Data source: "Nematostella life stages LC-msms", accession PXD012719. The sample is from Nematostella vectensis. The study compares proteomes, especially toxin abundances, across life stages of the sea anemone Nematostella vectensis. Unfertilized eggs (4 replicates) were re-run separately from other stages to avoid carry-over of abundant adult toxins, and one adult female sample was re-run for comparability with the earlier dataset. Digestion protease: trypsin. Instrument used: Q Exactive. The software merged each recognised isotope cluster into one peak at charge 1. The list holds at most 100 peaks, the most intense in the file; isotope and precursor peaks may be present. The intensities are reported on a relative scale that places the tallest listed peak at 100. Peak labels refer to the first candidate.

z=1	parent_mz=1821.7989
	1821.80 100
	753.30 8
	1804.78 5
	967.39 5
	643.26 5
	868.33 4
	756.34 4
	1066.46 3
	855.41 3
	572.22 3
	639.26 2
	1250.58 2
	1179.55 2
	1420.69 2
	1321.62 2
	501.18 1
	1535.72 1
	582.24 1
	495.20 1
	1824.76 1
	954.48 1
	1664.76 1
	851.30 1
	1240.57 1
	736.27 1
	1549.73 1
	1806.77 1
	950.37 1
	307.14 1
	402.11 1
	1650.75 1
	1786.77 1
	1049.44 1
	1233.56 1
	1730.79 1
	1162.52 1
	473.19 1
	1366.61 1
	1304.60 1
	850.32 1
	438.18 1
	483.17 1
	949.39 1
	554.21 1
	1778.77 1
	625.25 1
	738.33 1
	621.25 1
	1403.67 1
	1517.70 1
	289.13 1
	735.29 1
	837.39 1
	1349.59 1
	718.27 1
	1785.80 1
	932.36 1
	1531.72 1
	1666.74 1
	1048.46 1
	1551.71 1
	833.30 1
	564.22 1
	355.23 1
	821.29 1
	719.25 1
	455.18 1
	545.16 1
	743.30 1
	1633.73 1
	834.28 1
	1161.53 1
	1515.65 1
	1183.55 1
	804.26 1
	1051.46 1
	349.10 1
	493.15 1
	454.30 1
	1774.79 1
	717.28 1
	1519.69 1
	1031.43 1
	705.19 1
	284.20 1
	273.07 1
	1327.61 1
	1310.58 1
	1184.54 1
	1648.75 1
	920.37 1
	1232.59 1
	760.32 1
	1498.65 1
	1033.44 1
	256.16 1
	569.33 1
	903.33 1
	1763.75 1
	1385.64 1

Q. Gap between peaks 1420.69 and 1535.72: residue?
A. Subtraction gives 115.03, which matches the residue mass of aspartate (D) (115.03).

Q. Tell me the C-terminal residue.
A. Lysine [K].

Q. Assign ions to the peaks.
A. internal AAL (256.16) | internal ALV (284.20) | y2-H2O (289.13) | y2 (307.14) | internal GMC(cam) (349.10) | internal VAAL (355.23) | b3 (402.11) | y3 (438.18) | a4 (473.19) | y4 (495.20) | b4 (501.18) | b5 (572.22) | y5 (582.24) | y6 (639.26) | b6 (643.26) | y7 (753.30) | b7 (756.34) | b8-H2O (837.39) | y8-H2O (850.32) | y8-NH3 (851.30) | b8 (855.41) | y8 (868.33) | y9-H2O (949.39) | y9-NH3 (950.37) | b9 (954.48) | y9 (967.39) | y10-H2O (1048.46) | y10-NH3 (1049.44) | y10 (1066.46) | y11-H2O (1161.53) | y11-NH3 (1162.52) | y11 (1179.55) | b11 (1183.55) | y12-NH3 (1233.56) | b12 (1240.57) | y12 (1250.58) | y13-NH3 (1304.60) | b13-NH3 (1310.58) | y13 (1321.62) | b13 (1327.61) | b14-H2O (1366.61) | y14-NH3 (1403.67) | y14 (1420.69) | b15-NH3 (1498.65) | b15 (1515.65) | y15-H2O (1517.70) | y15 (1535.72) | y16-NH3 (1633.73) | y16 (1650.75) | p-NH3 (1804.78) | p (1821.80)

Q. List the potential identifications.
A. {"(ac)-EDDVAALVVDNGSGMC(cam)K": "99%"}

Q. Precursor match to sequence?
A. Calc. m/z 1821.7993, error -0.2 ppm.

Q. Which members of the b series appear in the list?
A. b3, b4, b5, b6, b7, b8, b9, b11, b12, b13 and b15.

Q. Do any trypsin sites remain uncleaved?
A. The peptide contains none.